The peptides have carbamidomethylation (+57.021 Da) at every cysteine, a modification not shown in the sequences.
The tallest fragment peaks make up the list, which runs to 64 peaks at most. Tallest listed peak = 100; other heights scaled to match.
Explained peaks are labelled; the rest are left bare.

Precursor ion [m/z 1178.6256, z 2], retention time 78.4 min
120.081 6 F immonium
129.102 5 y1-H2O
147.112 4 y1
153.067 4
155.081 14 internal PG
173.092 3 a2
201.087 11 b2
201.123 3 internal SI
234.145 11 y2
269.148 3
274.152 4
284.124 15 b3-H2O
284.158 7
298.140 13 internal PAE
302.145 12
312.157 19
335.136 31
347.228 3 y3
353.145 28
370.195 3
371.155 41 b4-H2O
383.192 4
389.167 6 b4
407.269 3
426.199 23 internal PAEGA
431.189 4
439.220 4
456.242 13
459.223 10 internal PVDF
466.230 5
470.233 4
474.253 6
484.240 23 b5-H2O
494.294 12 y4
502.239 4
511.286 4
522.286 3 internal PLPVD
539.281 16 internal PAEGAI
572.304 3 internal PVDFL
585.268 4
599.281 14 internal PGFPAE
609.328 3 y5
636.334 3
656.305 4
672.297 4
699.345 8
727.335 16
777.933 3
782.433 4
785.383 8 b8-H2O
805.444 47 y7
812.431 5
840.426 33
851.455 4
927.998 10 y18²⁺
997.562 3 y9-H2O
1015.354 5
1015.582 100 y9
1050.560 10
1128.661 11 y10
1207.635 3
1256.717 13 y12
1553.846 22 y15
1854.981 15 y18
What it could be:
1. EATSIPGFPAEGAIPLPVDFLSK	99%
Explained intensity: 64%; Bonds covered: 13 of 22; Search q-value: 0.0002; Source protein: Microtubule-associated protein tau (MAPT, P10636); Neutral mass: 2355.237 Da

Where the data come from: Material from Homo sapiens was analysed. Conditions of this sample: run type: fraction series; material: kidney cortex biopsy, pooled; fraction: gel slice 07. Proteins were proteolysed with trypsin. Data were collected on Q Exactive HF.